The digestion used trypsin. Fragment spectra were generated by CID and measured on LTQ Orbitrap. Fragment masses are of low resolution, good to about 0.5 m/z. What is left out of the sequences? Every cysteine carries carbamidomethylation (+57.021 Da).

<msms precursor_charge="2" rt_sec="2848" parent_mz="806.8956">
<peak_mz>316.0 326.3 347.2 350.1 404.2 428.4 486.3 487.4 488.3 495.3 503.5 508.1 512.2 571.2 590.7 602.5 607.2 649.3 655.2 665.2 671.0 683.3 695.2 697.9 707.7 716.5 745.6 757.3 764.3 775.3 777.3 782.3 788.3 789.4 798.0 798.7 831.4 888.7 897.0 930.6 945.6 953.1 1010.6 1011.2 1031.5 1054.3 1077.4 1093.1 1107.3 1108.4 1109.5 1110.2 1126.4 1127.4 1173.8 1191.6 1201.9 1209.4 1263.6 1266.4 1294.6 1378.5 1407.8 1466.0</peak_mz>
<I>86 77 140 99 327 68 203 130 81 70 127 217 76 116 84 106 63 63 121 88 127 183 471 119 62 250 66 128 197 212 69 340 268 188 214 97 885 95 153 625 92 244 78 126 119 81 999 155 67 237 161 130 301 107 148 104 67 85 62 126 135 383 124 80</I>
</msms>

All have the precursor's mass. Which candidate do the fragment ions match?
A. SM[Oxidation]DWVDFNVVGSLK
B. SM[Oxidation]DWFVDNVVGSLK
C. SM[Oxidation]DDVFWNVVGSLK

Candidate B. Looking at matched b and y ions, we get 14 for A, 18 for B and 13 for C.

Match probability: 90%
Assigned peaks:
y3: 347.2
b3: 350.1
y4: 404.2
y5-NH3: 486.3
a4: 508.1
y6: 602.5
a5: 655.2
b5-H2O: 665.2
b5: 683.3
y7: 716.5
b6-H2O: 764.3
b6: 782.3
prec-H2O(2+): 798.0
y8: 831.4
y9: 930.6
b8: 1011.2
b10: 1209.4
y11: 1263.6
b11: 1266.4
y12: 1378.5